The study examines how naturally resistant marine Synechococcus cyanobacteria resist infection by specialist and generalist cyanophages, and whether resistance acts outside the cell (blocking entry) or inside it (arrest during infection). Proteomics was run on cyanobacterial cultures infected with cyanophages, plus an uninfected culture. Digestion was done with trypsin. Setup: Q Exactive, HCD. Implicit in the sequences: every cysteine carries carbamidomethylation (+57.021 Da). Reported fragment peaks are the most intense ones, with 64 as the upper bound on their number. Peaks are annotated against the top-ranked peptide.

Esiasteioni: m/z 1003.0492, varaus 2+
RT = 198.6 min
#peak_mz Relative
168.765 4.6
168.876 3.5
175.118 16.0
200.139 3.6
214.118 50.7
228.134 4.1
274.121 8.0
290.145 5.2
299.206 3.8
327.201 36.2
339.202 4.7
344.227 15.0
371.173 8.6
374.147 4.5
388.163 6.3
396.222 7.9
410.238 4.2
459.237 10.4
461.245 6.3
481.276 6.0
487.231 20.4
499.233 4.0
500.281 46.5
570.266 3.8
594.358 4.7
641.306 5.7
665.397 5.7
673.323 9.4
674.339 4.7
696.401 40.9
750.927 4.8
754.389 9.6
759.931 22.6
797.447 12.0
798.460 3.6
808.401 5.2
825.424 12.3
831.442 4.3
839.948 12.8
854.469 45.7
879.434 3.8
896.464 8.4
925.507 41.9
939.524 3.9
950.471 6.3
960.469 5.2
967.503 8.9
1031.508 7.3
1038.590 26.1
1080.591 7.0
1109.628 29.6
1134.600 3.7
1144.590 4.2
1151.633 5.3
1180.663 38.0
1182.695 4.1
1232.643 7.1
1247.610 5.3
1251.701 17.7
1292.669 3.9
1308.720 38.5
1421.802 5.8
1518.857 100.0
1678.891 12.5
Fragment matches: y1 +R = 175.118, y2 +D = 290.145, y4 +PI = 500.281, y6 +PV = 696.401, y7 +T = 797.447, y8 +G = 854.469, y9 +A = 925.507, y10 +L = 1038.590, y11 +A = 1109.628, y12 +A = 1180.663, y13 +A = 1251.701, y14 +G = 1308.720, y15 +L = 1421.802, y16 +P = 1518.857, y16++ = 759.931, y17 +C = 1678.891, y17++ = 839.948, b2 +VN = 214.118, b3 +I = 327.201, b4 +C = 487.231, b7 +PLG = 754.389, b8 +A = 825.424, b9 +A = 896.464, b10 +A = 967.503, b11 +L = 1080.591, y16-H2O++ = 750.927, y17-NH3++ = 831.442, b8-NH3 = 808.401, b9-NH3 = 879.434, b10-NH3 = 950.471, b12-NH3 = 1134.600, b14-NH3 = 1292.669, a3 = 299.206, a4 = 459.237, int(NI-CO) = 200.139, int(NI) = 228.134, int(IC) = 274.121, int(PLGA) = 339.202, int(ICP) = 371.173, int(NIC) = 388.163, int(PLGAA) = 410.238, int(PLGAAA) = 481.276
Match: VNICPLGAAALAGTPVPIDR
Assignment confidence: firm
Modifications: only the fixed ones
Chemical formula: C88H149N25O26S
Calculated mass: 2004.0826 Da
Explained intensity: 86%
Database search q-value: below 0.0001
Observed mass: 2004.084 Da
Residues whose order the peaks leave open: V1-N2, P15-V16, P17-I18